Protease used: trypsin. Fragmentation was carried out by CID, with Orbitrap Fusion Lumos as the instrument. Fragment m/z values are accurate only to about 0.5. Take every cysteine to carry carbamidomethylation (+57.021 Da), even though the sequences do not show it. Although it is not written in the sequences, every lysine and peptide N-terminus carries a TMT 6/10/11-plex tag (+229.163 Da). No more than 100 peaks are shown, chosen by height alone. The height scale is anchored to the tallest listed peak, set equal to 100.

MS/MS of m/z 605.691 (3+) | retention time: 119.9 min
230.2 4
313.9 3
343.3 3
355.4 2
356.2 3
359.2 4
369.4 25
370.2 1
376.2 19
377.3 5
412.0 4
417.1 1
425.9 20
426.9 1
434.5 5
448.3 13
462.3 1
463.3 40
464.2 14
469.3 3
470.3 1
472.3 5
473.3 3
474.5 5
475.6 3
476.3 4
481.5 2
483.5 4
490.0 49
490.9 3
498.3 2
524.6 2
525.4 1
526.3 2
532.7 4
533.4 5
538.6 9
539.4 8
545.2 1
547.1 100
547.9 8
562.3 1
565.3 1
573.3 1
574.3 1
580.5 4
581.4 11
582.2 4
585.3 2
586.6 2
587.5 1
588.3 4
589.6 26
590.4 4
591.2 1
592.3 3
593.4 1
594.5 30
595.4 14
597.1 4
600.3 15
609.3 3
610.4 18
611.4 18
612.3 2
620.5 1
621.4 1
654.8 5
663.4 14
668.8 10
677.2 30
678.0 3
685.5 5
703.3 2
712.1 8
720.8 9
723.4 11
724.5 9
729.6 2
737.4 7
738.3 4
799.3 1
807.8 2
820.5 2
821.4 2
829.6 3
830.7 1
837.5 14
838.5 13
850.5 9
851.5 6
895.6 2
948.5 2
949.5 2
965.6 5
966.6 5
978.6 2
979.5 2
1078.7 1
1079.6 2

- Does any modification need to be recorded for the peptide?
  Nope.

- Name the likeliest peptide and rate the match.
  ELHQLQNLFSK (confidence 0.99)

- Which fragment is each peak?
  369.4 b4++ | 376.2 y1+ | 377.3 y1+ 13C | 425.9 b5++ | 463.3 y2+ | 464.2 y2+ 13C | 472.3 b2+ | 483.5 y6++ | 490.0 b6++ | 547.1 b7++ | 581.4 a3+ | 594.5 b8-H2O++ | 609.3 b3+ | 610.4 y3+ | 663.4 y9-H2O++ | 677.2 b9++ | 723.4 y4+ | 737.4 b4+ | 738.3 b4+ 13C | 837.5 y5+ | 850.5 b5+ | 965.6 y6+ | 978.6 b6+ | 1078.7 y7+

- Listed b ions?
  b2, b3, b4, b5, b6, b7 and b9.